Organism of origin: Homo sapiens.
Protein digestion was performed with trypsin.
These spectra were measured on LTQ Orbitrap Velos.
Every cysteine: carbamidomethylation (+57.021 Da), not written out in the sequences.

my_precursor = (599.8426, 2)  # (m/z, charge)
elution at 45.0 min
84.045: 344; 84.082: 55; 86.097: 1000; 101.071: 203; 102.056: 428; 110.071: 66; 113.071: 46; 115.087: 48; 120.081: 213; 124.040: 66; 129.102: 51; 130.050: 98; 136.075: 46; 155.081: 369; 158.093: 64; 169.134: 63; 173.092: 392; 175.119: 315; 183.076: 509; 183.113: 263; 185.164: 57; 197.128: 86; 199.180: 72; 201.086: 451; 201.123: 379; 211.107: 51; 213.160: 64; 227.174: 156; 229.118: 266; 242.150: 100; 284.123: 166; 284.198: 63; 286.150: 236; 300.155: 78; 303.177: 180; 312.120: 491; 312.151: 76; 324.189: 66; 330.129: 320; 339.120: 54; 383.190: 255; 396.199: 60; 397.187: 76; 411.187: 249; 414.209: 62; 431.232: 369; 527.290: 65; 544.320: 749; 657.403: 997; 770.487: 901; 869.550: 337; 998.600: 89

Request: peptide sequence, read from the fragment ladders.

In neutral form, the 2+ precursor at m/z 599.8426 has a mass of 1197.671 Da.

y series | from C-terminus | start H2O + H+ (19.018):
y1 175.119: +156.101 = R
y2 303.177: +128.058 = Q
y3 431.232: +128.055 = Q
y4 544.320: +113.088 = L/I
y5 657.403: +113.083 = L/I
y6 770.487: +113.084 = L/I
y7 869.550: +99.063 = V
y8 998.600: +129.050 = E
MH+ exceeds the last y ion by 200.08, corresponding to a gap that may be A + E (this step gives no order)

For the b series, read from the N-terminus and start from a proton (1.007):
b2 201.086: +200.079 = a gap that may be A + E (this step gives no order)
b3 330.129: +129.043 = E

So far the sequence reads {200.079}EVLLLQQR, with masses in place of the unread parts. Each L may be isoleucine.

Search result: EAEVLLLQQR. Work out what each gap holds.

- EA: calculated 200.080, observed 200.079
Total: 1197.672 Da calculated, 1197.671 Da from the precursor.

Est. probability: 99%
Peak labels:
mz,ion
84.045,E-H2O immonium
86.097,L/I immonium
101.071,Q immonium
102.056,a1
158.093,y1-NH3
173.092,a2
175.119,y1
183.076,b2-H2O
185.164,internal-VL-CO
199.180,internal-LL-CO
201.086,b2
201.123,internal-EV-CO
211.107,internal-EV-H2O
213.160,internal-VL
227.174,internal-LL
229.118,internal-EV
242.150,internal-LQ
286.150,y2-NH3
300.155,internal-AEV
303.177,y2
312.120,b3-H2O
330.129,b3
411.187,b4-H2O
414.209,y3-NH3
431.232,y3
527.290,y4-NH3
544.320,y4
657.403,y5
770.487,y6
869.550,y7
998.600,y8